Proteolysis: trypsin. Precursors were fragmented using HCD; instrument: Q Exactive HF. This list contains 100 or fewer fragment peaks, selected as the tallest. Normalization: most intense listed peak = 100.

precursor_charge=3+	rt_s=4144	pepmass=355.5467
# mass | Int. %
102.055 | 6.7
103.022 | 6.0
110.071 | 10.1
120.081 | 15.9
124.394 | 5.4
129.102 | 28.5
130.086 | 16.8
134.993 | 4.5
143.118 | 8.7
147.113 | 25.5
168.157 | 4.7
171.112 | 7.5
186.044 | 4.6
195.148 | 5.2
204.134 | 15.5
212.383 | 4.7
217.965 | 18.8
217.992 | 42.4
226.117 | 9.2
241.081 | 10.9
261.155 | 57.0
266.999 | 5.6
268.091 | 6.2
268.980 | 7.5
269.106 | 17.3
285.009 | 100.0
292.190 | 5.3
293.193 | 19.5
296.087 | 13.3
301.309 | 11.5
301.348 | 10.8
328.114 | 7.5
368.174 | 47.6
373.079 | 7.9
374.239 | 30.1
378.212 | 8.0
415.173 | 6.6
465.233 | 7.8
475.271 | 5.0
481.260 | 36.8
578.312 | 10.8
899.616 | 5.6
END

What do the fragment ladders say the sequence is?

A precursor at m/z 355.5467 with charge 3+ means a neutral mass of 1063.618 Da.

y series, read from the C-terminus, starting from water plus a proton (19.018):
y1 147.113: +128.095 = K
y2 204.134: +57.021 = G
y3 261.155: +57.021 = G
y4 374.239: +113.084 = L/I
Subtract the last y ion from the whole peptide (MH+): 690.39 = residues left unassigned

b series, reading in from the N-terminus, initial value a proton (1.007):
b2 269.106: +268.099 = a gap consistent with H + M
b3 368.174: +99.068 = V
b4 481.260: +113.086 = L/I
b5 578.312: +97.052 = P

Given the precursor mass, the b ion at 578.312 and the y ion at 374.239 break bonds that are 113.08 apart: L/I

What the steps support is <268.099>VLPLLGGK; they leave the rest open. I and L are not distinguished.

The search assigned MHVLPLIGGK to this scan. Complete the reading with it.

268.099: MH, 268.099 by calculation
The peptide's calculated mass is 1063.621 Da.

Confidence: 0.99
Peak annotations:
261.155	y3
368.174	b3
481.260	b4
374.239	y4
129.102	y1-H2O
147.113	y1
269.106	b2
130.086	y1-NH3
204.134	y2
578.312	b5
110.071	immonium H